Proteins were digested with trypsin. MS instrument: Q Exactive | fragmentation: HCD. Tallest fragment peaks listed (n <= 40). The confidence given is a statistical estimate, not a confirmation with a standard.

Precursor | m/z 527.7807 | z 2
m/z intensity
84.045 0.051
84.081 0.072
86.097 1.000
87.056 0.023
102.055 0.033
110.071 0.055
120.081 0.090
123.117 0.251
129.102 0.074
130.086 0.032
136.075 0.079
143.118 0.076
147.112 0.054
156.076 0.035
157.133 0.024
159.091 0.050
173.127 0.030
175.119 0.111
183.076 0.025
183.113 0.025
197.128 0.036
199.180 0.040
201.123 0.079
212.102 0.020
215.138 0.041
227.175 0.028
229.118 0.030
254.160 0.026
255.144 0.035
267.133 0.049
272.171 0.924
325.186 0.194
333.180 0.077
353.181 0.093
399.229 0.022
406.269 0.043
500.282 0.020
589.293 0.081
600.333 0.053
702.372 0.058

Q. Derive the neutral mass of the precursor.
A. First m/z − 1.00728, then × 2: 1053.547 Da.

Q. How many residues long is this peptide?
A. A total of 10 residues.

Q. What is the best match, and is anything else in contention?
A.
  [Gln->pyro-Glu]-QAGLLTTDPR (0.99)

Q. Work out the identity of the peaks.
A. 84.045 = a1; 86.097 = immonium L/I; 175.119 = y1; 183.076 = b2; 197.128 = LT-H2O internal; 199.180 = LL-CO internal; 212.102 = a3; 215.138 = LT internal; 227.175 = LL internal; 254.160 = y2-H2O; 255.144 = y2-NH3; 272.171 = y2; 325.186 = a4; 353.181 = b4; 399.229 = y7-H2O^2+; 589.293 = y5; 702.372 = y6